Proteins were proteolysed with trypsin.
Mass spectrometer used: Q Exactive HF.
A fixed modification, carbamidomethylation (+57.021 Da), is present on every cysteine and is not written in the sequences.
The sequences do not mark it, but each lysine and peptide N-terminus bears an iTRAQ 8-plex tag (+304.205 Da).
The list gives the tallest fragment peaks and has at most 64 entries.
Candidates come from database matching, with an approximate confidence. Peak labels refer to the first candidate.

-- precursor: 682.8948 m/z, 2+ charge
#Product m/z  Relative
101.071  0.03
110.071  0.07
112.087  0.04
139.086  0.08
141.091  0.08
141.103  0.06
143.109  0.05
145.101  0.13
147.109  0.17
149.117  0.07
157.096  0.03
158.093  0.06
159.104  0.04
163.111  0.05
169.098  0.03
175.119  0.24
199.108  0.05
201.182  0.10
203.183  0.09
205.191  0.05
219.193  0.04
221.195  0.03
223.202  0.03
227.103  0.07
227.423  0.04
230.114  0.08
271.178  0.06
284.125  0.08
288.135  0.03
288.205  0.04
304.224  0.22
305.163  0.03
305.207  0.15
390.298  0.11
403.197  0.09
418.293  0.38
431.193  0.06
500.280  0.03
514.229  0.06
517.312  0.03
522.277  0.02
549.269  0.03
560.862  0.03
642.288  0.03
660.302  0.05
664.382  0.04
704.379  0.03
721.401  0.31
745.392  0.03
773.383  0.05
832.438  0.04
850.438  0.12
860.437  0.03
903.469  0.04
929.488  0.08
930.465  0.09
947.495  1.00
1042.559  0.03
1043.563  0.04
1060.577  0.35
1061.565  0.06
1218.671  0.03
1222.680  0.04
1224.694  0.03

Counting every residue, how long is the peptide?
It contains 9 residues.

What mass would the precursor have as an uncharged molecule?
Using (m/z − 1.00728) × 2, the mass is 1363.775 Da.

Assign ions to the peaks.
y1	175.119
y2	288.205
y4	517.312
y5	664.382
y6	721.401
y7	850.438
y8	947.495
b1	418.293
y1-NH3	158.093
y2-NH3	271.178
y4-NH3	500.280
y6-NH3	704.379
y7-H2O	832.438
y8-H2O	929.488
y8-NH3	930.465
b7-NH3	1060.577
a1	390.298
internal PE-CO	199.108
internal PE	227.103
internal TQ	230.114
internal PEG	284.125
internal PEGF	431.193
internal PEGFTQ	660.302
immonium Q	101.071
immonium R-NH3	112.087

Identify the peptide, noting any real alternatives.
LPEGFTQLR
Confidence: near certain

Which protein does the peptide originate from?
Protein scribble homolog (SCRIB, A0A452F8T4), residues 120 to 128 (other genes whose proteins hold it: 1).

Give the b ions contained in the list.
b1.